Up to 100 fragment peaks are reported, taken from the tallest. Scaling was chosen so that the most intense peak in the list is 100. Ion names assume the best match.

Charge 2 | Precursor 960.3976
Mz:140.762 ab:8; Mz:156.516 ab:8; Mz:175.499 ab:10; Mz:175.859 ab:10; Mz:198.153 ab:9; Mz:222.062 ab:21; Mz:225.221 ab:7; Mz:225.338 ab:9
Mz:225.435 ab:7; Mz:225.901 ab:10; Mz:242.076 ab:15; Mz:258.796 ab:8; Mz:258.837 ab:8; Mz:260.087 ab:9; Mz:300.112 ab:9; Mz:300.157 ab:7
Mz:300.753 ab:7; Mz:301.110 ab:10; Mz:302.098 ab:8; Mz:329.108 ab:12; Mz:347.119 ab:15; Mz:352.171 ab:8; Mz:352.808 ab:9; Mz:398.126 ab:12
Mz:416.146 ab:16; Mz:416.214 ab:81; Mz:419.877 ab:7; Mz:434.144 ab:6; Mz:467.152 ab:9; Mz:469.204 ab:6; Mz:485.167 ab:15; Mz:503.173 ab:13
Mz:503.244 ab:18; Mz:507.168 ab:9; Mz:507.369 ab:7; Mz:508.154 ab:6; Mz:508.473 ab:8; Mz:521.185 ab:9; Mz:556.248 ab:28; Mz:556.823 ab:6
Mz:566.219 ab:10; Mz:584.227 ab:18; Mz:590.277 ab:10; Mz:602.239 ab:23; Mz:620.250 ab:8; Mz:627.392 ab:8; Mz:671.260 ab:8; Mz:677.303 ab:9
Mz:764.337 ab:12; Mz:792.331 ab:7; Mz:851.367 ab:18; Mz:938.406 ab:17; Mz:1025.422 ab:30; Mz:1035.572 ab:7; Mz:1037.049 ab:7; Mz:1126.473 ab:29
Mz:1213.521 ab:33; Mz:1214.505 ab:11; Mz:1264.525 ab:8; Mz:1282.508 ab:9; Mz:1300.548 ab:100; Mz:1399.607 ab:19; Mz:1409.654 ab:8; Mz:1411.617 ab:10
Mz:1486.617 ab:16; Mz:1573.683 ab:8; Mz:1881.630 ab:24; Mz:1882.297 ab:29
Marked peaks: b_3-H2O = 242.08, b_3 = 260.09, b_4-H2O = 329.11, b_4 = 347.12, b_5-H2O = 416.15, y_4 = 416.21, b_5 = 434.14, b_6-H2O = 503.17, y_5 = 503.24, b_6 = 521.19, y_6 = 590.28, b_7-H2O = 602.24, b_7 = 620.25, y_7 = 677.30, y_8 = 764.34, y_9 = 851.37, y_10 = 938.41, y_11 = 1025.42, y_12 = 1126.47, y_13 = 1213.52, y_14 = 1300.55, y_15 = 1399.61, y_17 = 1573.68
Sequence: DSGSSSVSSTSSSSSSSPGDK (confidence 0.99)
Precursor error: -3.6 ppm; Intensity explained: 52%; Backbone bonds with an ion: 15 of 20; Protein: Zinc finger protein 703 (ZNF703, Q9H7S9); Taxon: Homo sapiens; Observed mass: 1918.781 Da

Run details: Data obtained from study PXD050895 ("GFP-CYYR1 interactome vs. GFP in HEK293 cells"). In terms of species, the sample is from Homo sapiens. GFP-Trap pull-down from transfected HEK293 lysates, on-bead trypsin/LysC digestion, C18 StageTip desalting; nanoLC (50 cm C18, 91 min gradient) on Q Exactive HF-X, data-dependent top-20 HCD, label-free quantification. Recorded for this sample: strain: HEK293; material: cell lysate; extract: GFP-Trap affinity pull-down. Protein digestion was performed with trypsin. Precursors were fragmented using HCD; instrument: Q Exactive HF-X.